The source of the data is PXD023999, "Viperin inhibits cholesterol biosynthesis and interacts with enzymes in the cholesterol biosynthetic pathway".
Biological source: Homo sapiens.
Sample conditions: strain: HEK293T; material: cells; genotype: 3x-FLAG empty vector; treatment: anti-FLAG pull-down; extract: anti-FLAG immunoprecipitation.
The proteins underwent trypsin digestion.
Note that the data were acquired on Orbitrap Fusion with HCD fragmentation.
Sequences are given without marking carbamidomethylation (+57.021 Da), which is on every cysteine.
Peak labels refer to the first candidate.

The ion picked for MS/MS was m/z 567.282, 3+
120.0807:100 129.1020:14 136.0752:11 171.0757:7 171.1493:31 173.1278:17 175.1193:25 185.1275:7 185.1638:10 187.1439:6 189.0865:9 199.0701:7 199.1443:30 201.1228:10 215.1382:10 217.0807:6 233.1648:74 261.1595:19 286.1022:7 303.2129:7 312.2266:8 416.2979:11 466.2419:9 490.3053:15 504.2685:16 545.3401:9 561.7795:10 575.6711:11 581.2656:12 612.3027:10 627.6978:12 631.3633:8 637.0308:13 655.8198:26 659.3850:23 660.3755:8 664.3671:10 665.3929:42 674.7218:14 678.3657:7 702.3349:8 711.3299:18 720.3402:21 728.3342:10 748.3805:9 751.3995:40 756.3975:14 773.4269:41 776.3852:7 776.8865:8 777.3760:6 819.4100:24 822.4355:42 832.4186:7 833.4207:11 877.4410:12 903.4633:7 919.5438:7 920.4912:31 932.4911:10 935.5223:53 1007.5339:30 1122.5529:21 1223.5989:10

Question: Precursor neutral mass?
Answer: 1698.824 Da, i.e. (m/z − 1.00728) × 3.

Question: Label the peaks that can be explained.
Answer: y(1) (175.1193) | y(2) (303.2129) | y(3) (416.2979) | y(4) (545.3401) | y(5) (659.3850) | y(6) (773.4269) | y(7) (920.4912) | y(8) (1007.5339) | y(8) 2+ (504.2685) | y(9) (1122.5529) | y(9) 2+ (561.7795) | y(10) (1223.5989) | y(10) 2+ (612.3027) | y(11) 2+ (655.8198) | y(12) 2+ (720.3402) | y(13) 2+ (776.8865) | b(2) (261.1595) | y(6)-NH3 (756.3975) | y(7)-NH3 (903.4633) | y(12)-H2O 2+ (711.3299) | a(2) (233.1648) | internal ST-H2O (171.0757) | internal ST (189.0865) | internal ES-H2O (199.0701) | internal ES (217.0807) | immonium F (120.0807)

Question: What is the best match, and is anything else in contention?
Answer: FLESTDSFNNELKR 99%

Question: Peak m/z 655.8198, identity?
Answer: What appears at m/z 655.8198 is y(11) 2+, namely the last 11 residues (STDSFNNELKR), charge 2+.

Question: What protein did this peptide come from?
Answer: SWI/SNF-related matrix-associated actin-dependent regulator of chromatin subfamily E member 1 (SMARCE1, Q969G3), residues 259 to 272.

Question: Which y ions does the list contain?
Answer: y1, y2, y3, y4, y5, y6, y7, y8, y9, y10, y11, y12 and y13.